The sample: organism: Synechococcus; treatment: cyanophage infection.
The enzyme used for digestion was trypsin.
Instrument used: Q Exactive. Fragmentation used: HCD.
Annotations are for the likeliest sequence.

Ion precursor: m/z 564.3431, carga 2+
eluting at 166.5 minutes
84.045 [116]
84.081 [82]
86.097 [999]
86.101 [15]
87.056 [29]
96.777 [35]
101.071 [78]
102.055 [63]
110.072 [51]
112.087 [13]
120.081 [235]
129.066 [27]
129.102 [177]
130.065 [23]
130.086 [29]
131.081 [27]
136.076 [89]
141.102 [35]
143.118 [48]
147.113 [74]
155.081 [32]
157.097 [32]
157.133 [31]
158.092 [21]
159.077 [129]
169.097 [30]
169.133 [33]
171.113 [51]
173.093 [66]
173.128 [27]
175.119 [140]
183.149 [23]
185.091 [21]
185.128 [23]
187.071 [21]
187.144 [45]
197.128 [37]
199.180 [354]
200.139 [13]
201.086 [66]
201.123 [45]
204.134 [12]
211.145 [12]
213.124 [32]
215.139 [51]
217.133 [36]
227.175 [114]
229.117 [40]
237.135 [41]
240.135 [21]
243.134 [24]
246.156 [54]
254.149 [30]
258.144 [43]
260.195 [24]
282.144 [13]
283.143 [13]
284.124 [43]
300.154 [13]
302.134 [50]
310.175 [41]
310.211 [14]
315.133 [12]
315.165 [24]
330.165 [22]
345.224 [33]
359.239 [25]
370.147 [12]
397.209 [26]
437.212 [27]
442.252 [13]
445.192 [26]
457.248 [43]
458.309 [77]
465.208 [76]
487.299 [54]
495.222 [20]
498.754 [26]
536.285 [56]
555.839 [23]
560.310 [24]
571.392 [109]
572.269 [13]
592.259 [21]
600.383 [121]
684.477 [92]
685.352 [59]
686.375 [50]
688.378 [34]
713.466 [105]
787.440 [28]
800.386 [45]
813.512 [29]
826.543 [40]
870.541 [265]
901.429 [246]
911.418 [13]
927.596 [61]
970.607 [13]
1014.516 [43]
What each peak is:
175.119	y1 +R
246.156	y2 +A
345.224	y3 +V
458.309	y4 +L
571.392	y5 +L
684.477	y6 +L
813.512	y7 +E
870.541	y8 +G
159.077	b2 +TG
258.144	b3 +V
315.165	b4 +G
158.092	y1-NH3
240.135	b3-H2O
131.081	a2
282.144	int. GEL-H2O
300.154	int. GEL
84.045	E-H2O immonium
86.097	L/I immonium
102.055	E immonium
112.087	R-NH3 immonium
Assignment: TGVGELLLVAR
Probability correct: 99%
Also possible: nothing close
PTMs: none
Error: +0.6 ppm
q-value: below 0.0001
Precursor neutral mass: 1126.672 Da
Stretches of unproven order: T1-G2